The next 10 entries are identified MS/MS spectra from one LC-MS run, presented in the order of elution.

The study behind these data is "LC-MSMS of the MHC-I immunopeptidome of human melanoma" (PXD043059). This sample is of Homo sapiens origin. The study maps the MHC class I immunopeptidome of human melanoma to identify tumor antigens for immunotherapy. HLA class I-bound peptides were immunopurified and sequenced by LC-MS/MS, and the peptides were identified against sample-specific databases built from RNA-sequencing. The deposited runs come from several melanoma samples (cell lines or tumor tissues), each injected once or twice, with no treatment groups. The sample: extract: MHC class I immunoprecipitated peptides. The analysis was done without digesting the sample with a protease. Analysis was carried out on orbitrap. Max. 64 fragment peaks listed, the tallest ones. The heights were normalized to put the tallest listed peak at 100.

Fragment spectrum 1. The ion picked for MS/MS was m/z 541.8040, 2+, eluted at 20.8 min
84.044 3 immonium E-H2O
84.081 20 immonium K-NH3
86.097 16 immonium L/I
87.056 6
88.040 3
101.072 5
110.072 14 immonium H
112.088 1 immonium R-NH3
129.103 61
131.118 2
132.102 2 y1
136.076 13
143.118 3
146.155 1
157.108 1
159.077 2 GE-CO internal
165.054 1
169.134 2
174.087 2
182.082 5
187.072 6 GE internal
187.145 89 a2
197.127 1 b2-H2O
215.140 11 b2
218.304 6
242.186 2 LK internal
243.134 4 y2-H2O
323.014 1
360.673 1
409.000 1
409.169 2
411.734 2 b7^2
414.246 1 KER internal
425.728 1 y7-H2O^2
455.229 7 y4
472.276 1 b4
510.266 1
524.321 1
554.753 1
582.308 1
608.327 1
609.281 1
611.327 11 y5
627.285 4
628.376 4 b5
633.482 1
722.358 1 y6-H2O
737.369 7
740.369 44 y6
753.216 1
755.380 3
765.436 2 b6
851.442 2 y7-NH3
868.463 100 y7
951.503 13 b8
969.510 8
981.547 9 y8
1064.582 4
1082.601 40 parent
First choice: TLKERHGEL
Probability: 99%
PTMs: none
Calculated monoisotopic mass: 1081.5880 Da
Mass error: +5.0 ppm

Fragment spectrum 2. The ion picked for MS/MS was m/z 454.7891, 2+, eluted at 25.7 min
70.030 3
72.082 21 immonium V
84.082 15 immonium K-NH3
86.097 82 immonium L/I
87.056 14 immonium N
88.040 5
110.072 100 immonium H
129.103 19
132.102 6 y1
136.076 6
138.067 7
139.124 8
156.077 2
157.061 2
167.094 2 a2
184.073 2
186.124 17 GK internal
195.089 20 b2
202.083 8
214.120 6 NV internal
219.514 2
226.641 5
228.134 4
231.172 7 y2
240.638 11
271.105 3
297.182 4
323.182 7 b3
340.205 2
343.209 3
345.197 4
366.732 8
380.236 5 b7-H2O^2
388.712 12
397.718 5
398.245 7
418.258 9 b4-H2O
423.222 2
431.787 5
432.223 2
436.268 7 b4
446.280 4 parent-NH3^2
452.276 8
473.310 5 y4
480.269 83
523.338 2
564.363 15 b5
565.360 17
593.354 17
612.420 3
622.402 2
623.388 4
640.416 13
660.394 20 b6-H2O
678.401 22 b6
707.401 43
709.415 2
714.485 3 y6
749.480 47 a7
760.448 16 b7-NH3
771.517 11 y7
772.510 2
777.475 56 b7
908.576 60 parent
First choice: HGKIKNVI
Probability: 99%
PTMs: none
Calculated monoisotopic mass: 907.5603 Da
Mass error: +3.6 ppm

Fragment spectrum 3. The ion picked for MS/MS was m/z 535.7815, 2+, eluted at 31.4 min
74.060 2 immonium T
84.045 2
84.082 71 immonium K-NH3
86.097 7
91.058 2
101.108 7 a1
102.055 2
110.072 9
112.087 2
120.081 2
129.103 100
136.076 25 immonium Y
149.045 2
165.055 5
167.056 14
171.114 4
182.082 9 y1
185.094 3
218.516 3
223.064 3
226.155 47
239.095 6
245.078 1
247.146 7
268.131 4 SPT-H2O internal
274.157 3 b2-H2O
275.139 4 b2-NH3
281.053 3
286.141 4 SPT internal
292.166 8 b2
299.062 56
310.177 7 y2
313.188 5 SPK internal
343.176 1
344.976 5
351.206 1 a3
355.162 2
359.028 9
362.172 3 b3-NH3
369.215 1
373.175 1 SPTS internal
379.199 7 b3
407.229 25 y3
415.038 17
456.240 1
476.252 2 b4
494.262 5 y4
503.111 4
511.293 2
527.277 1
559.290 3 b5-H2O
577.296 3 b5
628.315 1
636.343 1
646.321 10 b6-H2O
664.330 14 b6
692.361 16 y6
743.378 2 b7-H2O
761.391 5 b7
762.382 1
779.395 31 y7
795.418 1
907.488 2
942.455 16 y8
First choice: KYSPTSPKY
Probability: 99%
PTMs: none
Calculated monoisotopic mass: 1069.5444 Da
Mass error: +3.8 ppm

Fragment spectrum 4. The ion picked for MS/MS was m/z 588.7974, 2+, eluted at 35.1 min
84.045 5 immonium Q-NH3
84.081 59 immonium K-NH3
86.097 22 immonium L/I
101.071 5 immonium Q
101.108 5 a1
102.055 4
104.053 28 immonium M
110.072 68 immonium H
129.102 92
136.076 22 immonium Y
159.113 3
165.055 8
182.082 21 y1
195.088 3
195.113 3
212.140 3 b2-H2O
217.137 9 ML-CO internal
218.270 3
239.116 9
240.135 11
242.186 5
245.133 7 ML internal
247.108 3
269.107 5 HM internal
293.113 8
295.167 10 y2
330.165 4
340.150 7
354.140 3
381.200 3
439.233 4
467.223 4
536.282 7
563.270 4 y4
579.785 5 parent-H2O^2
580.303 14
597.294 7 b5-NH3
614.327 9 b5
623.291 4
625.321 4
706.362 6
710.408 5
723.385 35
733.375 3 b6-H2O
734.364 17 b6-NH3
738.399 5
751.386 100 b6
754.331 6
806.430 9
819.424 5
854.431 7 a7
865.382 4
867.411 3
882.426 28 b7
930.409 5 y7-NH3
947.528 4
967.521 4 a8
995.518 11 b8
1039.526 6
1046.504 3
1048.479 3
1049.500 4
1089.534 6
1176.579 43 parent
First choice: KTQQQHMLY
Probability: 99%
PTMs: none
Calculated monoisotopic mass: 1175.5757 Da
Mass error: +3.8 ppm

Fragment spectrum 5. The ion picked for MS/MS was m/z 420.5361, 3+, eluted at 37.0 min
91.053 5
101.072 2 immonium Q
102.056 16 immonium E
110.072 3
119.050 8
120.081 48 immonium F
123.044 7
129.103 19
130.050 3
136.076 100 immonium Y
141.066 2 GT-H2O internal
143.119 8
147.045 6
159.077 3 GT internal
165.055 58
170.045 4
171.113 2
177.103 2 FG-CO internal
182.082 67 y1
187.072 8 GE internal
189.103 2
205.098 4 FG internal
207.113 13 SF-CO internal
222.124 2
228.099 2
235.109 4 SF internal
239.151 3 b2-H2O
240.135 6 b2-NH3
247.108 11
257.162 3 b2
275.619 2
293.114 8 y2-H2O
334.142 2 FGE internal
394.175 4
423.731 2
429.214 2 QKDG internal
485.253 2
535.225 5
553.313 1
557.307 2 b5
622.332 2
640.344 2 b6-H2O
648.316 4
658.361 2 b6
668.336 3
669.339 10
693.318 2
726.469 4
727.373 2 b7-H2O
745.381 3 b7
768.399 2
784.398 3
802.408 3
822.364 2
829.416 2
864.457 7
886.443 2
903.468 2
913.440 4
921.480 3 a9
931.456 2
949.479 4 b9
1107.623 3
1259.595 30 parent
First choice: KQKDGTSFGEY
Probability: 98%
PTMs: none
Calculated monoisotopic mass: 1258.5830 Da
Mass error: +2.8 ppm

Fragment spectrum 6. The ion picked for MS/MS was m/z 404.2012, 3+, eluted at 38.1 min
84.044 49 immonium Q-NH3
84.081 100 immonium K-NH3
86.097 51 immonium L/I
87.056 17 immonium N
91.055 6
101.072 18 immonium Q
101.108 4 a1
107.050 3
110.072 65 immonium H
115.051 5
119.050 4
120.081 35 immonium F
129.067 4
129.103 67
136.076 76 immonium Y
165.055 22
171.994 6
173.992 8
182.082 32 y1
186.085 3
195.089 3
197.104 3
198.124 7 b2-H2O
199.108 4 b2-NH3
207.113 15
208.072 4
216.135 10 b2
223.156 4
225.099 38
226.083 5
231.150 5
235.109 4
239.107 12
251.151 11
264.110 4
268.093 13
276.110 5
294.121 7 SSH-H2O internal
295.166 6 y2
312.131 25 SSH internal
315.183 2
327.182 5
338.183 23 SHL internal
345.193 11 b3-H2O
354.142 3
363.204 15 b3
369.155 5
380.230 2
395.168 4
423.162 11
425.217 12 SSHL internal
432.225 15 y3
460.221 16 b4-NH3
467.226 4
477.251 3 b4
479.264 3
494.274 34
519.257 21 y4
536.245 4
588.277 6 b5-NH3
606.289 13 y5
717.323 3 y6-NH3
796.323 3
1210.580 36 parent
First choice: KSFNQSSHLY
Probability: 99%
PTMs: none
Calculated monoisotopic mass: 1209.5778 Da
Mass error: +3.2 ppm

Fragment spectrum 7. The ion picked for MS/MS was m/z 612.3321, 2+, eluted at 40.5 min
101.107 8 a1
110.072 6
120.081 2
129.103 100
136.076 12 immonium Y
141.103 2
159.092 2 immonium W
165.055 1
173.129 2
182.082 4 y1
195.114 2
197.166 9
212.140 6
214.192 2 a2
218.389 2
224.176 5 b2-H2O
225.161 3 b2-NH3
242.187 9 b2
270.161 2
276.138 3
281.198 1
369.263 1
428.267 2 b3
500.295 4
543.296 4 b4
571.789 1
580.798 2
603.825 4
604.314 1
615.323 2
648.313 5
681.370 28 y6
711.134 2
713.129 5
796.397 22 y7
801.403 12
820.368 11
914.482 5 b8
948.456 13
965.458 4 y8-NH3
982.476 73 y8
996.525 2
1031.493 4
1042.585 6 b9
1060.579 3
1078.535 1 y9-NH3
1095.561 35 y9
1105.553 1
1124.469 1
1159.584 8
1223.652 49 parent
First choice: KLWDGRTGKY
Probability: 99%
PTMs: none
Calculated monoisotopic mass: 1222.6459 Da
Mass error: +3.1 ppm

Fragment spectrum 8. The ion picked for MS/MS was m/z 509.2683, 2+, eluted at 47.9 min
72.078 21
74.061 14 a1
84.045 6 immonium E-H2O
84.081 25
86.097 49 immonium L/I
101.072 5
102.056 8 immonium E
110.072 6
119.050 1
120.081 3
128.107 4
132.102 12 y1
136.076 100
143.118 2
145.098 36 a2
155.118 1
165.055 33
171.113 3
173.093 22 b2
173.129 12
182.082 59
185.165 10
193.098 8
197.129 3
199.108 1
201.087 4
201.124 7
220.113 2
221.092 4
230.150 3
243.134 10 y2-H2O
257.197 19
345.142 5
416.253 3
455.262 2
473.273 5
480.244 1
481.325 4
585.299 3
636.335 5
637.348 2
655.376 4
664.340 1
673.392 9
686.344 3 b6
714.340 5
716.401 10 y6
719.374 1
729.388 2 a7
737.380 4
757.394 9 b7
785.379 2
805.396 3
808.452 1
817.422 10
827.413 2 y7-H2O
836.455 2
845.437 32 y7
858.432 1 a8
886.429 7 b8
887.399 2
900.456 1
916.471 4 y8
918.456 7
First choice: TAEERVAEL
Probability: 99%
PTMs: none
Calculated monoisotopic mass: 1016.5138 Da
Mass error: +8.1 ppm

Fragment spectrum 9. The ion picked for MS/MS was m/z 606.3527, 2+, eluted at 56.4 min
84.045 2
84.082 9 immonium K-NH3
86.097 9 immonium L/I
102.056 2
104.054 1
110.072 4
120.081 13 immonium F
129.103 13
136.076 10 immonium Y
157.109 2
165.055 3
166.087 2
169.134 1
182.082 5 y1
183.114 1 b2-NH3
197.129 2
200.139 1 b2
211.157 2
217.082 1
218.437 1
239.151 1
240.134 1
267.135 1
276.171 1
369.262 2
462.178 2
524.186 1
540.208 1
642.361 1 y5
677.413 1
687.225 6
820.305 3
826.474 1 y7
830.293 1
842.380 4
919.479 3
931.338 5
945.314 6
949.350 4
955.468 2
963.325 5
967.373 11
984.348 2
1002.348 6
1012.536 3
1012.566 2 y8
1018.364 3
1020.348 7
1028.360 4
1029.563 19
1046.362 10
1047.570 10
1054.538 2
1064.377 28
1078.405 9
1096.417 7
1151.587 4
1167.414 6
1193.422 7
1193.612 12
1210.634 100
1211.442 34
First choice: KAWAIFKGKY
Probability: 90%
PTMs: none
Calculated monoisotopic mass: 1210.6863 Da
Mass error: +3.8 ppm

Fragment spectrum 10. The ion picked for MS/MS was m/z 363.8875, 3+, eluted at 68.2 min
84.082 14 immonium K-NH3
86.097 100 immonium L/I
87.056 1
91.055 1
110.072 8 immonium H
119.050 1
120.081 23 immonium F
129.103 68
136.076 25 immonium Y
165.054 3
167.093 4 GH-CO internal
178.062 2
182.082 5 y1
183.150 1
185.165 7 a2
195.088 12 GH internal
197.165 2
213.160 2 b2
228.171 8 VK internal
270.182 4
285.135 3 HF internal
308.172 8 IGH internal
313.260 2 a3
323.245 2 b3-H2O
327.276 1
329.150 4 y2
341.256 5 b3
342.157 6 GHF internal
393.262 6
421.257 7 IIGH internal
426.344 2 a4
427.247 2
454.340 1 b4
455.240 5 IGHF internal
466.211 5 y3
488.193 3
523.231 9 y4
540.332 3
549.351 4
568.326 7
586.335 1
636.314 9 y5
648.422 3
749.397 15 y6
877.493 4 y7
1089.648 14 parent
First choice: IVKIIGHFY
Probability: 99%
PTMs: none
Calculated monoisotopic mass: 1088.6383 Da
Mass error: +2.2 ppm